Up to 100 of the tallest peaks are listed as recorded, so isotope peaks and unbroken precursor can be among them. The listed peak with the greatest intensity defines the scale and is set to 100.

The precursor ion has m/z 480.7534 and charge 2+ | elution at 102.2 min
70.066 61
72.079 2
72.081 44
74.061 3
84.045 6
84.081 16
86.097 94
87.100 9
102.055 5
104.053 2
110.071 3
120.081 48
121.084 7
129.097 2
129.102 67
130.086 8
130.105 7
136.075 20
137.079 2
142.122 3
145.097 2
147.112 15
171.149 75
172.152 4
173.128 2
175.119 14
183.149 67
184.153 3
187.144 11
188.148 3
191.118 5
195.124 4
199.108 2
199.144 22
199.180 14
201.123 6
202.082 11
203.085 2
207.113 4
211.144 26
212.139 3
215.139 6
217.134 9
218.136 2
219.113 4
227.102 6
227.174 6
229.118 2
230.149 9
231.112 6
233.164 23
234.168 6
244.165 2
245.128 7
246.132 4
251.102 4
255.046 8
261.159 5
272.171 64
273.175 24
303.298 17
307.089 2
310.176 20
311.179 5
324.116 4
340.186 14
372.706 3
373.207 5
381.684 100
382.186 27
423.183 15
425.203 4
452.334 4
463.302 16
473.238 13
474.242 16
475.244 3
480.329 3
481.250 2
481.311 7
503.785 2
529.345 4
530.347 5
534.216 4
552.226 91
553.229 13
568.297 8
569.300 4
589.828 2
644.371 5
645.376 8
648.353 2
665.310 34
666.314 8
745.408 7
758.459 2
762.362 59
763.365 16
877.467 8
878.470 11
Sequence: VVPIEVC[Methylthio]R, high
Modified residues: methylthio (MMTS) blocking on C7 | Chemical formula: C41H73N11O11S2 | Explained intensity: 56% | Bonds covered: 6 of 7 | Residues the ladder does not order: none
Explained peaks: {"381.684": "y6²⁺", "86.097": "immonium L/I", "552.226": "y4", "171.149": "a2", "183.149": "internal PI-CO", "70.066": "immonium P", "762.362": "y6", "72.081": "immonium V", "665.310": "y5", "382.186": "y6²⁺ 13C", "211.144": "internal PI", "199.144": "b2", "763.365": "y6 13C", "423.183": "y3", "340.186": "internal PIE", "175.119": "y1", "553.229": "y4 13C", "87.100": "immonium L/I 13C", "666.314": "y5 13C", "84.045": "immonium E-H2O", "201.123": "internal EV-CO", "102.055": "immonium E", "534.216": "y4-H2O", "324.116": "y2", "172.152": "a2 13C", "184.153": "internal PI-CO 13C", "229.118": "internal EV", "307.089": "y2-NH3"}

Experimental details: This one is from Mus musculus. The protease here was trypsin. Frag. method: HCD.